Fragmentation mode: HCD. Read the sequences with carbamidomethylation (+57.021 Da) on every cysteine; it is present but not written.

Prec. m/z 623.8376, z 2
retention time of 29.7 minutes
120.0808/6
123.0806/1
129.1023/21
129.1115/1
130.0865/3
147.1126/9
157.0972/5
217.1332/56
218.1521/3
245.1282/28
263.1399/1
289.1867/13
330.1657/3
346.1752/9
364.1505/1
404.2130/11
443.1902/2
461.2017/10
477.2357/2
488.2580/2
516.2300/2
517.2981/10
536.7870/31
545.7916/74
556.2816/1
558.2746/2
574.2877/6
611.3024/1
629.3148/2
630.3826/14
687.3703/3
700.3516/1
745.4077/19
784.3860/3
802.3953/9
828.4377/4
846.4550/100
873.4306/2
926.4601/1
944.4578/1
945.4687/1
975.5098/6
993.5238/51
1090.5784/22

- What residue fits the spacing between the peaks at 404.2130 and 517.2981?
  The observed gap, 113.0851, agrees with the residue mass of leucine or isoleucine (L/I), 113.0841.

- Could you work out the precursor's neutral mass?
  The expression (m/z − 1.00728) × 2 evaluates to 1245.661 Da.

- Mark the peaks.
  y1 +K (147.1126) | y2 +A (218.1521) | y3 +A (289.1867) | y4 +D (404.2130) | y5 +L (517.2981) | y6 +L (630.3826) | y7 +D (745.4077) | y8 +T (846.4550) | y9 +F (993.5238) | y10 +P (1090.5784) | y10^2+ (545.7916) | b2 +GV (157.0972) | y1-NH3 (130.0865) | y8-H2O (828.4377) | y9-H2O (975.5098) | y9-H2O^2+ (488.2580) | y10-H2O^2+ (536.7870) | a2 (129.1023) | PF-CO internal (217.1332) | PF internal (245.1282) | TDL internal (330.1657) | PFT internal (346.1752) | FTD internal (364.1505) | PFTD internal (461.2017) | FTDL internal (477.2357) | PFTDL internal (574.2877) | PFTDLL internal (687.3703) | Imm-F (120.0808)

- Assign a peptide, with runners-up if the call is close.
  {"GVPFTDLLDAAK": 0.99}

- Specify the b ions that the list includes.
  b2.

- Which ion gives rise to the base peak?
  m/z 846.4550 is y8: the last 8 residues (TDLLDAAK), charge 1+.

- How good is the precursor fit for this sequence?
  +0.1 ppm, based on a calculated m/z of 623.8375.

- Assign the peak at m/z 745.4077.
  Peak m/z 745.4077 -> y7: the last 7 residues (DLLDAAK), charge 1+.